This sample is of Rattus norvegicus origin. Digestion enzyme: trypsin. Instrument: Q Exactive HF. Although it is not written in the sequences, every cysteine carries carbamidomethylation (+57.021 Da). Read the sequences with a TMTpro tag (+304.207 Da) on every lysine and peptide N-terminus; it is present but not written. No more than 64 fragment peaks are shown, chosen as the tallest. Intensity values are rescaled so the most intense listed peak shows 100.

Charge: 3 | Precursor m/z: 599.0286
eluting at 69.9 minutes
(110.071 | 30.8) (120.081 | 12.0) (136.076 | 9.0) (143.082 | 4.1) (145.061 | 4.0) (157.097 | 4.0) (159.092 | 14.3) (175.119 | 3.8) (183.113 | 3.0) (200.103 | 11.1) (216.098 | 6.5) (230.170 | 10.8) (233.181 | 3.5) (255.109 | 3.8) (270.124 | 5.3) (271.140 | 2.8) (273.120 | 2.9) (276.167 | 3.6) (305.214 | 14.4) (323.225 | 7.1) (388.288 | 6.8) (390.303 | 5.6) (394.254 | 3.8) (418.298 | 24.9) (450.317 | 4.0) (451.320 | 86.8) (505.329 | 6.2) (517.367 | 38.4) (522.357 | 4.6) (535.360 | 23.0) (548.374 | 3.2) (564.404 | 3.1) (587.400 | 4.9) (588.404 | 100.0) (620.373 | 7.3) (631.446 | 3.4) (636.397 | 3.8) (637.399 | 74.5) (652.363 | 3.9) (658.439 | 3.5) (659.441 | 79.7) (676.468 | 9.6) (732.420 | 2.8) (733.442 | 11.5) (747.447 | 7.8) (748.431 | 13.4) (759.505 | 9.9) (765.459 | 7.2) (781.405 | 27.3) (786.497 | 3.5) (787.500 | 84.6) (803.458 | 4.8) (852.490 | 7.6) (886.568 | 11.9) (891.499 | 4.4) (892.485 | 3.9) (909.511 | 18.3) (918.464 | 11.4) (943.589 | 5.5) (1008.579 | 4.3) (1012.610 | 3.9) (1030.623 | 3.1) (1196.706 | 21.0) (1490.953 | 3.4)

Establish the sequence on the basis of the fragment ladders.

Precursor: m/z 599.0286; charge: 3+; neutral mass: 1794.064 Da.

Stepping through the y ions from the C-terminus, beginning from water plus a proton (19.018):
y1 451.320: +432.302 = K(+304.21)
y2 637.399: +186.079 = W
y3 765.459: +128.060 = Q
y4 852.490: +87.031 = S
y5 909.511: +57.021 = G
y6 1008.579: +99.068 = V
Intact peptide (MH+) less the final y ion: 786.49 = residues left unassigned

b ladder, read from the N-terminal end, beginning with a proton (1.007):
b1 418.298: +417.291 = L/I with the terminal +304.21
b2 517.367: +99.069 = V
b3 588.404: +71.037 = A
b4 659.441: +71.037 = A
b5 787.500: +128.059 = Q
b6 886.568: +99.068 = V
b7 943.589: +57.021 = G
b8 1030.623: +87.034 = S
MH+ less water exceeds the last b ion by 746.44, corresponding to residues left unassigned

The matched peptide is LVAAQVGSQWK, calculated mass 1794.065 Da. Caveat: nothing in these steps tells L from I.

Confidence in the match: 0.99
Fragment matches:
143.082 internal AA
145.061 internal GS
157.097 internal VG
159.092 immonium W
200.103 internal AQ
216.098 internal SQ
255.109 internal GSQ-H2O
271.140 internal AAQ
273.120 internal GSQ
305.214 tag ion
390.303 a1
418.298 b1
451.320 y1
517.367 b2
588.404 b3
620.373 y2-NH3
631.446 a4
637.399 y2
659.441 b4
747.447 y3-H2O
748.431 y3-NH3
759.505 a5
765.459 y3
787.500 b5
852.490 y4
886.568 b6
891.499 y5-H2O
892.485 y5-NH3
909.511 y5
943.589 b7
1008.579 y6
1012.610 b8-H2O
1030.623 b8